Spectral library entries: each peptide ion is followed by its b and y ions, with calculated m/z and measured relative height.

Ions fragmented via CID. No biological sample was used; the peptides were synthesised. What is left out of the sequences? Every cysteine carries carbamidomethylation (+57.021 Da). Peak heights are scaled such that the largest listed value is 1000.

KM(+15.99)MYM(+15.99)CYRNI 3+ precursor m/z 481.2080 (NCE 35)
246.145 56 [y(2)], 276.138 28 [b(2)], 283.158 56 [y(4)++], 285.624 56 [b(4)++], 359.142 1000 [b(5)++], 363.174 250 [y(5)++]
402.246 583 [y(3)], 407.178 222 [b(3)], 436.691 250 [y(6)++], 439.157 472 [b(6)++], 518.223 194 [y(7)++], 520.689 250 [b(7)++]
565.309 500 [y(4)], 570.241 333 [b(4)], 583.743 111 [y(8)++], 598.740 278 [b(8)++], 655.761 750 [b(9)++], 717.277 194 [b(5)]
725.340 944 [y(5)]

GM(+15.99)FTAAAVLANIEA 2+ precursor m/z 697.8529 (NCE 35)
219.098 22 [y(2)], 332.182 67 [y(3)], 446.225 133 [y(4)], 453.180 67 [b(4)], 517.262 178 [y(5)], 524.217 111 [b(5)]
595.254 200 [b(6)], 630.346 1000 [y(6)], 666.292 844 [b(7)], 729.414 222 [y(7)], 765.360 867 [b(8)], 800.451 156 [y(8)]
871.488 67 [y(9)], 878.444 289 [b(9)], 942.525 67 [y(10)], 949.481 267 [b(10)], 1043.573 22 [y(11)], 1063.524 111 [b(11)]
1176.608 156 [b(12)]

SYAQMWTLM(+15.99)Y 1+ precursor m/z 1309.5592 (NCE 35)
442.201 30 [y(3)], 543.248 30 [y(4)], 581.239 60 [b(5)], 729.328 290 [y(5)], 767.318 260 [b(6)], 860.368 210 [y(6)]
868.366 160 [b(7)], 981.450 410 [b(8)], 988.427 110 [y(7)], 1059.464 170 [y(8)], 1128.485 1000 [b(9)], 1222.527 10 [y(9)]

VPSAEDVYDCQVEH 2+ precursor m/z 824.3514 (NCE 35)
285.119 30 [y(2)], 355.198 20 [b(4)], 384.188 10 [y(3)], 475.687 20 [y(7)++], 484.240 80 [b(5)], 512.246 30 [y(4)]
599.267 240 [b(6)], 647.256 30 [y(10)++], 672.277 280 [y(5)], 698.336 200 [b(7)], 726.291 50 [y(12)++], 774.817 1000 [y(13)++]
787.304 320 [y(6)], 861.399 70 [b(8)], 950.367 680 [y(7)], 976.426 200 [b(9)], 1049.436 220 [y(8)], 1136.456 30 [b(10)]
1164.463 240 [y(9)], 1264.515 50 [b(11)], 1293.505 160 [y(10)], 1363.583 90 [b(12)], 1364.542 100 [y(11)], 1451.574 120 [y(12)]
1492.626 90 [b(13)], 1548.627 10 [y(13)]

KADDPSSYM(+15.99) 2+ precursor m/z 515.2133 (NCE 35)
166.053 340 [y(1)], 315.166 70 [b(3)], 329.117 410 [y(2)], 416.149 140 [y(3)], 430.193 600 [b(4)], 432.690 30 [b(8)++]
503.181 40 [y(4)], 527.246 40 [b(5)], 600.233 550 [y(5)], 614.278 200 [b(6)], 701.310 410 [b(7)], 715.260 70 [y(6)]
830.287 20 [y(7)], 864.373 1000 [b(8)]

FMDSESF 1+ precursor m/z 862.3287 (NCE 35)
253.118 10 [y(2)], 279.116 50 [b(2)], 382.161 70 [y(3)], 394.143 280 [b(3)], 469.193 40 [y(4)], 481.175 230 [b(4)]
584.220 130 [y(5)], 610.218 1000 [b(5)], 697.250 800 [b(6)], 715.260 40 [y(6)]

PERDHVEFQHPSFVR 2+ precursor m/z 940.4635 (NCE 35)
274.187 44 [y(2)], 383.204 121 [b(3)], 421.256 33 [y(3)], 432.204 22 [b(7)++], 498.231 681 [b(4)], 508.288 44 [y(4)]
509.267 22 [y(8)++], 569.767 22 [b(9)++], 573.788 11 [y(9)++], 605.341 439 [y(5)], 623.322 22 [y(10)++], 635.290 99 [b(5)]
638.297 44 [b(10)++], 686.823 11 [b(11)++], 691.852 22 [y(11)++], 730.339 66 [b(12)++], 734.358 99 [b(6)], 742.399 286 [y(6)]
749.365 66 [y(12)++], 803.873 88 [b(13)++], 827.416 901 [y(13)++], 853.408 176 [b(14)++], 863.401 483 [b(7)], 870.458 110 [y(7)]
891.937 55 [y(14)++], 1010.469 77 [b(8)], 1017.526 736 [y(8)], 1138.528 209 [b(9)], 1146.569 275 [y(9)], 1245.637 99 [y(10)]
1275.587 374 [b(10)], 1372.639 22 [b(11)], 1382.696 1000 [y(11)], 1497.723 187 [y(12)], 1606.740 22 [b(13)], 1705.808 110 [b(14)]

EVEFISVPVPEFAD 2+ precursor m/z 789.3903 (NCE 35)
352.150 20 [y(3)], 358.161 20 [b(3)], 481.193 10 [y(4)], 505.229 60 [b(4)], 578.246 490 [y(5)], 618.313 330 [b(5)]
677.314 50 [y(6)], 705.345 180 [b(6)], 774.367 1000 [y(7)], 804.414 190 [b(7)], 873.435 200 [y(8)], 960.467 470 [y(9)]
1000.535 220 [b(9)], 1073.551 50 [y(10)], 1220.620 20 [y(11)], 1226.630 30 [b(11)], 1349.662 40 [y(12)], 1373.699 20 [b(12)]

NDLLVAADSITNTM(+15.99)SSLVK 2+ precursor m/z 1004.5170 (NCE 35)
343.161 110 [b(3)], 359.265 60 [y(3)], 446.297 90 [y(4)], 456.245 150 [b(4)], 533.329 180 [y(5)], 555.314 310 [b(5)]
598.813 50 [y(11)++], 626.351 220 [b(6)], 680.365 330 [y(6)], 697.388 180 [b(7)], 776.898 30 [y(15)++], 781.412 370 [y(7)]
812.415 290 [b(8)], 833.440 40 [y(16)++], 889.982 50 [y(17)++], 895.455 710 [y(8)], 899.447 300 [b(9)], 996.503 1000 [y(9)]
1012.531 70 [b(10)], 1109.587 380 [y(10)], 1113.579 410 [b(11)], 1196.619 350 [y(11)], 1227.622 100 [b(12)], 1311.646 550 [y(12)]
1328.669 130 [b(13)], 1382.683 420 [y(13)], 1453.720 710 [y(14)], 1475.705 130 [b(14)], 1552.789 190 [y(15)], 1562.737 60 [b(15)]
1649.769 70 [b(16)], 1665.873 60 [y(16)], 1762.853 80 [b(17)], 1861.921 170 [b(18)]